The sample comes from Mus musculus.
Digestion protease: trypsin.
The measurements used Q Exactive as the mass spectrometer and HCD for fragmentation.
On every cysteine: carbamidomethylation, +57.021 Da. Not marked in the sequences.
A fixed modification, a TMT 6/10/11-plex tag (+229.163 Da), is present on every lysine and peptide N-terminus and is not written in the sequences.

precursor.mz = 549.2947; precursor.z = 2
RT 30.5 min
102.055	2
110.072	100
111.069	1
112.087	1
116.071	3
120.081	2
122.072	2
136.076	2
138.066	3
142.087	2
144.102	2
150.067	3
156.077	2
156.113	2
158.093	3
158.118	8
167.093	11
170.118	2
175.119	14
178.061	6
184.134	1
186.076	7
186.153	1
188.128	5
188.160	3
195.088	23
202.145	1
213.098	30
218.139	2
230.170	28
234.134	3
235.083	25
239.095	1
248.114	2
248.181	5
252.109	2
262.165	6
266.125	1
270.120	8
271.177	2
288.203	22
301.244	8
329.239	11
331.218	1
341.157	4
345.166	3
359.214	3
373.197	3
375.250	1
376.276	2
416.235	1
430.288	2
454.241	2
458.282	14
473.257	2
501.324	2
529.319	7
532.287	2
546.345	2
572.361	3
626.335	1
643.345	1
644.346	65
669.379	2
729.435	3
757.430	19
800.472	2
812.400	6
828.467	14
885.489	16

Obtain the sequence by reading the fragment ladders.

For precursor m/z 549.2947 and charge 2+: neutral mass 1096.575 Da.

Here is the y series, read from the C-terminus and starting from water plus a proton (19.018):
y2 213.098: +194.080 = a gap consistent with G + H
y3 270.120: +57.022 = G
y4 341.157: +71.037 = A
y5 454.241: +113.084 = L/I
Final y -> MH+: 643.34 = an unread stretch

b ions: N-terminus first, starting mass one proton (1.007):
b1 329.239: +328.232 = V with the terminal +229.16
b2 458.282: +129.043 = E
b3 529.319: +71.037 = A
b4 644.346: +115.027 = D
b5 757.430: +113.084 = L/I
b6 828.467: +71.037 = A
b7 885.489: +57.022 = G
Delta mass, final b ion to full peptide (MH+ minus water): 194.08 = a gap consistent with G + H

Result: VEADLAG[194.080 Da], incomplete where a mass is shown. Mass does not tell L from I, so L stands for either.

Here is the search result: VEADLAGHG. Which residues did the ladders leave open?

- HG: calculated 194.080, observed 194.080
Peptide mass: 1096.572 Da (calculated).

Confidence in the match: fairly confident, 90%
Next best: VEADIAGHG (doubtful, 5%)
Explained peaks (first sequence): y2 at 213.098, y3 at 270.120, y4 at 341.157, y5 at 454.241, b1 at 329.239, b2 at 458.282, b3 at 529.319, b4 at 644.346, b5 at 757.430, b6 at 828.467, b7 at 885.489, y2-H2O at 195.088, y3-H2O at 252.109, b4-H2O at 626.335, a1 at 301.244, a2 at 430.288, a3 at 501.324, a5 at 729.435, a6 at 800.472, int AGH at 266.125, immonium E at 102.055, immonium H at 110.072, cleaved tag at 230.170